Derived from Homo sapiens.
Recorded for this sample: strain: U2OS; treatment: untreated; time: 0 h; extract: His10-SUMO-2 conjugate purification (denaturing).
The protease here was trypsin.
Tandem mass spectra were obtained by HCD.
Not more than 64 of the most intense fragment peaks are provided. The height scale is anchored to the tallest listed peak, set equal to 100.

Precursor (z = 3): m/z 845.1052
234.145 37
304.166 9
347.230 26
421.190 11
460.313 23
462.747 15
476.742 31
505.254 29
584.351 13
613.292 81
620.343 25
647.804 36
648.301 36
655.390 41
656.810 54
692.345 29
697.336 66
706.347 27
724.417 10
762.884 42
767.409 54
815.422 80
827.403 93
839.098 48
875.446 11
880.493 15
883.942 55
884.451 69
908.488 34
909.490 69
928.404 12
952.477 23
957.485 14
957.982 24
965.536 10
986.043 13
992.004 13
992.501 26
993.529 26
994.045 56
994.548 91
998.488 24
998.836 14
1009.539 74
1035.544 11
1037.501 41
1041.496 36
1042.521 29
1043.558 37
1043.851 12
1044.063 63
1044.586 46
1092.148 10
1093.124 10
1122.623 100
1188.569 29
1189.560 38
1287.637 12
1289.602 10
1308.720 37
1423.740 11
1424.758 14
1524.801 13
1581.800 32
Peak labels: y2 +SK (234.145); y3 +L (347.230); y4 +I (460.313); y5 +C[Carbamidomethyl] (620.343); y6 +F (767.409); y7 +L (880.493); y8 +E (1009.539); y9 +L (1122.623); y11 +SV (1308.720); y12 +D (1423.740); y13 +T (1524.801); y14 +G (1581.800); b5 (584.351); b6 +A (655.390); b7 +C[Carbamidomethyl] (815.422); b8 +H (952.477); b8++ (476.742); b9++ +G (505.254); b11++ +TD (613.292); b12++ +S (656.810); b13++ +V (706.347); b14++ +L (762.884); b15++ +E (827.403); b16++ +L (883.942); b17++ +F (957.485); b18++ +C[Carbamidomethyl] (1037.501); y8-NH3 (992.501); b12-H2O++ (647.804); b12-NH3++ (648.301); b13-H2O++ (697.336); b16-NH3++ (875.446); parent-H2O+++ (839.098); LFC[Carbamidomethyl] internal (421.190); b16++ isotope (884.451); b17++ isotope (957.982)
Possible sequences: {"[Carbamyl]-TGRILAC[Carbamidomethyl]HGTDSVLELFC[Carbamidomethyl]ILSK": 0.99}
Mods: carbamylation on the N-terminus, carbamidomethylation on C7 and carbamidomethylation on C18
Monoisotopic mass: 2532.2829 Da
Error: +4.3 ppm
Share of listed intensity explained: 64%
Cleavages seen: 16 of 21
Protein: WD repeat-containing protein 3 (WDR3, Q9UNX4)
Observed mass: 2532.294 Da
Order not shown by the fragments: T1-L5, S21-K22